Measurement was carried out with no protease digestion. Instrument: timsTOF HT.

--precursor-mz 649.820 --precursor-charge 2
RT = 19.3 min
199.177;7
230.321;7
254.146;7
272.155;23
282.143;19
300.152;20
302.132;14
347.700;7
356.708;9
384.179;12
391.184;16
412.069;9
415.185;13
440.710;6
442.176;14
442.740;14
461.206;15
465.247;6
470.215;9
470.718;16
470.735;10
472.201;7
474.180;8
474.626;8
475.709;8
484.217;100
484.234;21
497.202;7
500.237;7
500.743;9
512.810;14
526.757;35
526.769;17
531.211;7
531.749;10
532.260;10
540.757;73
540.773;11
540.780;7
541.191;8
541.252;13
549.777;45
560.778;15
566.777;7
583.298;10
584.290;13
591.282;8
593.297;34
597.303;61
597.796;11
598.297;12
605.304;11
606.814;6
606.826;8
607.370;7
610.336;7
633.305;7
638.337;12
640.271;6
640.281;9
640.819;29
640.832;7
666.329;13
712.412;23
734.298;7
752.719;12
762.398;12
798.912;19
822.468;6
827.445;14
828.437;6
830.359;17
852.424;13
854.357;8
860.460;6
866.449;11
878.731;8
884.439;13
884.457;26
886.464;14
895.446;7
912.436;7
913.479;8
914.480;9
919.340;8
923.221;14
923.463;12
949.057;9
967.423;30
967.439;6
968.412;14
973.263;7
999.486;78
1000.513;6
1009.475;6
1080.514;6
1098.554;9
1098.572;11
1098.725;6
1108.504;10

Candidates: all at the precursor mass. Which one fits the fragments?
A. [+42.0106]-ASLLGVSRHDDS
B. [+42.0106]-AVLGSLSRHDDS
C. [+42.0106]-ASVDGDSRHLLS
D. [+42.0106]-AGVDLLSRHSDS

Answer: C

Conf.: 0.99
Assigned peaks: 282.143 [b3-H2O], 300.152 [b3], 347.700 [y6-H2O++], 356.708 [y6++], 415.185 [b4], 442.740 [y8++], 472.201 [b5], 475.709 [b9-NH3++], 484.217 [b9++], 500.237 [y9++], 500.743 [y9++ M+1], 531.749 [b10-H2O++], 540.757 [b10++], 540.773 [y10-H2O++], 549.777 [y10++], 584.290 [y11-H2O++], 593.297 [y11++], 597.303 [b11++], 607.370 [y5-H2O], 640.819 [precursor-H2O++], 712.412 [y6], 827.445 [y7], 830.359 [b8], 866.449 [y8-H2O], 884.457 [y8], 967.423 [b9], 999.486 [y9], 1080.514 [b10], 1098.554 [y10]